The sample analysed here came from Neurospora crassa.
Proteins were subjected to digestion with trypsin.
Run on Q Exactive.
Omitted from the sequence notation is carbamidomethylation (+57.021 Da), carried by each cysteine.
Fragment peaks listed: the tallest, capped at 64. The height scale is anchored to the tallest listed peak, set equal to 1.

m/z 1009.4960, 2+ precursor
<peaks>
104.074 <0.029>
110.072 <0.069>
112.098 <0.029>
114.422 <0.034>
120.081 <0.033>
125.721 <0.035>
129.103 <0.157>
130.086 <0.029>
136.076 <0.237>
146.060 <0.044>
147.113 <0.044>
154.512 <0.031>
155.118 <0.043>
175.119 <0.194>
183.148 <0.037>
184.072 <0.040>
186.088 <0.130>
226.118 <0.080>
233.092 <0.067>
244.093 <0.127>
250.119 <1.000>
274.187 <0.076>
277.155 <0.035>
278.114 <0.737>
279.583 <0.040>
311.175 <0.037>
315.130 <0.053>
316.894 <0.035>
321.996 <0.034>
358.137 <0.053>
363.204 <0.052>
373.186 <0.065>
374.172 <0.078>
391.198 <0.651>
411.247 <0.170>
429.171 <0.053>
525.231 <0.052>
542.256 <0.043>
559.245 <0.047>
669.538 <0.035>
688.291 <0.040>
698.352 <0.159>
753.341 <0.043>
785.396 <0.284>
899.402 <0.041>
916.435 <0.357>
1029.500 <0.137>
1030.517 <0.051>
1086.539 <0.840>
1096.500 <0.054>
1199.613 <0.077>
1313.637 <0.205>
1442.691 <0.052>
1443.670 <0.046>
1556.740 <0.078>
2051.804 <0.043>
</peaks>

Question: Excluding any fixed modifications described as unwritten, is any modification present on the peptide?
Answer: No modification to report.

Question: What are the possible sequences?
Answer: NYIANENIGIMSSAEHVR (confident, 99%)

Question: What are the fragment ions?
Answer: immonium H 110.072 | immonium Y 136.076 | y1 175.119 | internal AN 186.088 | internal NE 244.093 | a2 250.119 | y2 274.187 | internal YI 277.155 | b2 278.114 | internal ANE 315.130 | internal NEN 358.137 | a3 363.204 | b3-H2O 373.186 | b3-NH3 374.172 | b3 391.198 | y3 411.247 | internal ANEN 429.171 | b5-NH3 559.245 | b6-NH3 688.291 | y6 698.352 | y7 785.396 | y8-NH3 899.402 | y8 916.435 | y9 1029.500 | y10 1086.539 | y11 1199.613 | y12 1313.637 | y13 1442.691 | y14 1556.740